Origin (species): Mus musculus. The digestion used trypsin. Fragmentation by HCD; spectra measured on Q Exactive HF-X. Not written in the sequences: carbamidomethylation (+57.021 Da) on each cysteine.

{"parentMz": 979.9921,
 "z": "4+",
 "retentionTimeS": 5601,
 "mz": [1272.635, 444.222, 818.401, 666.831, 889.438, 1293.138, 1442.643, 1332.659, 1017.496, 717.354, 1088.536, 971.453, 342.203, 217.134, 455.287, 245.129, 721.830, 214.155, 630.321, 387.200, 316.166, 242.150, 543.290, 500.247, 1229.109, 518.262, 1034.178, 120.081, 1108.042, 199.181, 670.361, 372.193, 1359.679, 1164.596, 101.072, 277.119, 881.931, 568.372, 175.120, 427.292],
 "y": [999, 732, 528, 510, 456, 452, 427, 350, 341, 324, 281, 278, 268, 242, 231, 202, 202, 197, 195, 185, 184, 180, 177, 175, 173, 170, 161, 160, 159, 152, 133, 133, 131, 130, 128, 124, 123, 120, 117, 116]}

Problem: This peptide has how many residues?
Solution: Length: 36 residues.

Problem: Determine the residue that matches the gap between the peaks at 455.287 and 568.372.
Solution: The residue matching the gap of 113.085 is leucine or isoleucine (L/I), residue mass 113.084.

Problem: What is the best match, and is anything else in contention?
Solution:
- ILDILGETCKSEPVKEEGSELEQPFAQATSSVGPDR, 0.90

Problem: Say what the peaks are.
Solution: 101.072 [immonium Q], 120.081 [immonium F], 175.120 [y1], 199.181 [a2], 217.134 [internal PF-CO], 245.129 [internal PF], 316.166 [internal PFA], 342.203 [b3], 387.200 [y3], 427.292 [a4], 444.222 [y4], 455.287 [b4], 500.247 [y10-H2O^2+], 543.290 [y5], 568.372 [b5], 630.321 [y6], 666.831 [y13^2+], 717.354 [y7], 818.401 [y8], 889.438 [y9], 1017.496 [y10], 1088.536 [y11], 1108.042 [b20^2+], 1164.596 [b21^2+], 1229.109 [b22^2+], 1293.138 [b23^2+], 1332.659 [y13], 1359.679 [b12]